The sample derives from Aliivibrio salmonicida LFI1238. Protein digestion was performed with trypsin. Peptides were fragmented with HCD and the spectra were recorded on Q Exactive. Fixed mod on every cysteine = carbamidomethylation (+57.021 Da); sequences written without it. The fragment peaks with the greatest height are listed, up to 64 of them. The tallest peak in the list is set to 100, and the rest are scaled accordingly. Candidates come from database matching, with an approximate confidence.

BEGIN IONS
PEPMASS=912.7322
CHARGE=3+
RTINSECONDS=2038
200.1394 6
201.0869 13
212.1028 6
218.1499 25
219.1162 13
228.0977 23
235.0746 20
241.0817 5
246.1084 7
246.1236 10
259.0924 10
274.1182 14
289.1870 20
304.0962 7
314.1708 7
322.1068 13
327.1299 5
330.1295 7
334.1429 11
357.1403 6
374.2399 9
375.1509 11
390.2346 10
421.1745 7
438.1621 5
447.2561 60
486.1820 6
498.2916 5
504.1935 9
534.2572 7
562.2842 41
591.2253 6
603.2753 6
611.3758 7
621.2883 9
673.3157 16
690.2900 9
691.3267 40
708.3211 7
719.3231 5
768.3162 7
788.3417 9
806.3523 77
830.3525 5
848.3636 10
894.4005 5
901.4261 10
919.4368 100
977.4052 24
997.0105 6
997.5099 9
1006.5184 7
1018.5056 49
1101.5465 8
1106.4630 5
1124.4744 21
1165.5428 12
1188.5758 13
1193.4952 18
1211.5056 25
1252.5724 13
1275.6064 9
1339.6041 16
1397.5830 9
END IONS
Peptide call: SSAEESKEEFSWSSM[Oxidation]VLDEN[Deamidated]GTAAK, almost certain
Elemental formula: C114H174N28O48S
Calculated mass: 2735.1756 Da
Error: -0.3 ppm
Share of listed intensity explained: 88%
Backbone bonds with an ion: 21 of 24
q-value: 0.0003
Precursor neutral mass: 2735.175 Da
Ions assigned:
218.1499: y2
289.1870: y3
390.2346: y4
447.2561: y5
562.2842: y6
691.3267: y7
806.3523: y8
919.4368: y9
1018.5056: y10
1165.5428: y11
1252.5724: y12
1339.6041: y13
246.1084: b3
375.1509: b4
504.1935: b5
591.2253: b6
719.3231: b7
848.3636: b8
977.4052: b9
1124.4744: b10
1211.5056: b11
1397.5830: b12
200.1394: y2-H2O
673.3157: y7-H2O
788.3417: y8-H2O
901.4261: y9-H2O
1101.5465: y11-CH4SO
1188.5758: y12-CH4SO
1275.6064: y13-CH4SO
228.0977: b3-H2O
357.1403: b4-H2O
486.1820: b5-H2O
830.3525: b8-H2O
1106.4630: b10-H2O
1193.4952: b11-H2O
690.2900: b12-H2O(2+)
201.0869: internal AE
235.0746: internal SM[Oxidation]
241.0817: internal EE-H2O
246.1236: internal SW-CO
259.0924: internal EE
274.1182: internal SW
304.0962: internal SSM[Oxidation]-H2O
322.1068: internal SSM[Oxidation]
330.1295: internal AEE
334.1429: internal SM[Oxidation]V
421.1745: internal SSM[Oxidation]V
534.2572: internal KEEF